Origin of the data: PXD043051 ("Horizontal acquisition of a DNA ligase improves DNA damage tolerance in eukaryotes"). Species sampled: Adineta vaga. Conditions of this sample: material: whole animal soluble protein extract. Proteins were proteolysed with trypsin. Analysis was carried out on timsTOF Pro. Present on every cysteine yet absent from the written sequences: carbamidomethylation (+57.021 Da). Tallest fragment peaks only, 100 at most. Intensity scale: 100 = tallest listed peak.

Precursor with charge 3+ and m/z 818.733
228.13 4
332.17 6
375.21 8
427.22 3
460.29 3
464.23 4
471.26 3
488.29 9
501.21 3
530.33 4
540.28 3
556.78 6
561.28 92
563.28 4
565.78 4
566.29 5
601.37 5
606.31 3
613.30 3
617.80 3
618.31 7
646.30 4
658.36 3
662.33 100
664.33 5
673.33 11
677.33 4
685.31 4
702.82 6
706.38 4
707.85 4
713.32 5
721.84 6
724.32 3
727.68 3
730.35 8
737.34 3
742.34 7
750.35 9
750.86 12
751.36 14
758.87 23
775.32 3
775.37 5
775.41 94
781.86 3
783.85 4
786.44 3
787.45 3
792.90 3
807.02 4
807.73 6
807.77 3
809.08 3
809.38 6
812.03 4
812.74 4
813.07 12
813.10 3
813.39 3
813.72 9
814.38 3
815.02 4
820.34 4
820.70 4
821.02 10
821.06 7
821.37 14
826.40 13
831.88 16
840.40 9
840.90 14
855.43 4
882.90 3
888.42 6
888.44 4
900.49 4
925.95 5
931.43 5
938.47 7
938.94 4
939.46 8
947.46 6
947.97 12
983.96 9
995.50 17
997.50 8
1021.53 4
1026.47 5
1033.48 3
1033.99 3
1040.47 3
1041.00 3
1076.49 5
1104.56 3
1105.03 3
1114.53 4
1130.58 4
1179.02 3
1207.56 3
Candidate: LNFLLDHYSQNNGYITPTMGR, 99%
Elemental formula: C109H164N30O33S | Precursor neutral mass: 2453.177 Da
Annotation:
ion	m/z
b2	228.13
b3	375.21
a4	460.29
y4	464.23
b4-NH3	471.26
b4	488.29
y5	561.28
b5	601.37
y6	662.33
b11-H2O^2	664.33
b11^2	673.33
b12-NH3^2	721.84
b12^2	730.35
b13-NH3^2	750.35
b13-NH3^2 isotope	750.86
b13-NH3^2 2nd isotope	751.36
b13^2	758.87
y7	775.41
parent-H2O^3	812.74
b14-NH3^2	831.88
b14^2	840.40
b14^2 isotope	840.90
b15-NH3^2	888.42
y8	938.47
b16-NH3^2	938.94
b16^2	947.46
b16^2 isotope	947.97
y17^2	983.96
y9	995.50
y19-H2O^2	1105.03